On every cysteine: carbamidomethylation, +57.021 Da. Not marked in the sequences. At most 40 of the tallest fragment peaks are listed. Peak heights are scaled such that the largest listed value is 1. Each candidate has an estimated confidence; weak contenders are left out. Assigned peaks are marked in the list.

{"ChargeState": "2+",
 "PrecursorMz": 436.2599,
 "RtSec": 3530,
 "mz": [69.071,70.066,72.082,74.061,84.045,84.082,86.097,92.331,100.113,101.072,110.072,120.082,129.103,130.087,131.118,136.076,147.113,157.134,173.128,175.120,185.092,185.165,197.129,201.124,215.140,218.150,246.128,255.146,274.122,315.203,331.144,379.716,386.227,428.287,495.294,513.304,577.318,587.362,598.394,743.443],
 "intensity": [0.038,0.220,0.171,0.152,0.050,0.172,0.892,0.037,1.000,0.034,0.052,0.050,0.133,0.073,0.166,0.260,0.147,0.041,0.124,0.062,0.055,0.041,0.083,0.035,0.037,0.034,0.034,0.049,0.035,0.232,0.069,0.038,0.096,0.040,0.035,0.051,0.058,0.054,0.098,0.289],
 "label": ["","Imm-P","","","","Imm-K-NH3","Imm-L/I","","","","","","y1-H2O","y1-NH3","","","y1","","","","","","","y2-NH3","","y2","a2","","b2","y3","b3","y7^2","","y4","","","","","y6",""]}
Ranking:
  LCGILPAK - 0.99
Error: +6.3 ppm
Matched intensity: 42%
Bonds covered: 7 of 7
Residues whose order the peaks leave open: none

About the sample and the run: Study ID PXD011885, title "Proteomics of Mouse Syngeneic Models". The biological material was derived from Mus musculus. Conditions of this sample: strain: EL4; tumor type: T cell lymphoma; extract: membrane-enriched fraction. Enzymatic digestion was performed using trypsin. Acquisition details: instrument Q Exactive, fragmentation HCD.